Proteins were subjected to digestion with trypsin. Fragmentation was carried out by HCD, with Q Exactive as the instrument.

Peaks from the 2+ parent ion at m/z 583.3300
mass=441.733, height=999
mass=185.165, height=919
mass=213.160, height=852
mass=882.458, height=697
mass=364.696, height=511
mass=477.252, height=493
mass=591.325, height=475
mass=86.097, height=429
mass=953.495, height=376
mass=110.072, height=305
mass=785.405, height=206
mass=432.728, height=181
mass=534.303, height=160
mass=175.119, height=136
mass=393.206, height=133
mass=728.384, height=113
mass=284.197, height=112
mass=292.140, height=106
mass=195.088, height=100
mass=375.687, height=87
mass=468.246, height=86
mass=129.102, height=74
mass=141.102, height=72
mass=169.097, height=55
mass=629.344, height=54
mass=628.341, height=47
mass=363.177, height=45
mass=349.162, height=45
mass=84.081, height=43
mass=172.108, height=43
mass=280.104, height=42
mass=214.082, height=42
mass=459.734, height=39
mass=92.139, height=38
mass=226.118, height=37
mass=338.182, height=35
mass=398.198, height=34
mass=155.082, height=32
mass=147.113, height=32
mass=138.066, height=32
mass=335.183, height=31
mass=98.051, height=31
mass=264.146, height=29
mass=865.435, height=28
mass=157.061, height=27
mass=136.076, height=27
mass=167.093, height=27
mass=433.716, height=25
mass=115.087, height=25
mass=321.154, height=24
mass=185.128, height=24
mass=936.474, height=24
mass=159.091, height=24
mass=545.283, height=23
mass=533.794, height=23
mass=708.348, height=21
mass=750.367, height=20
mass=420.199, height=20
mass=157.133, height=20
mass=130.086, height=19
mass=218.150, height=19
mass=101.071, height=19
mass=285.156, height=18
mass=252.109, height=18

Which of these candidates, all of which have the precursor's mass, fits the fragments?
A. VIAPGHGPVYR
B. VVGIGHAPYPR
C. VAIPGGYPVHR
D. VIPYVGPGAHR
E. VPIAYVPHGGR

Which one? A, VIAPGHGPVYR. Matched b and y ion counts: 15 for A, 2 for B, 9 for C, 5 for D and 4 for E.

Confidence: 99%
Fragment matches: 86.097: imm. L/I, 110.072: imm. H, 136.076: imm. Y, 141.102: internal AP-CO, 155.082: internal PG, 157.133: internal IA-CO, 167.093: internal GH-CO, 169.097: internal AP, 175.119: y1, 185.128: internal IA, 185.165: a2, 195.088: internal GH, 213.160: b2, 226.118: internal APG, 252.109: internal GHG, 284.197: b3, 292.140: internal PGH, 321.154: y2-NH3, 338.182: y2, 349.162: internal PGHG, 363.177: internal APGH, 364.696: y6(2+), 393.206: y7(2+), 441.733: y8(2+), 477.252: y9(2+), 533.794: y10(2+), 534.303: y4, 545.283: internal PGHGPV, 591.325: y5, 728.384: y6, 785.405: y7, 865.435: y8-NH3, 882.458: y8, 936.474: y9-NH3, 953.495: y9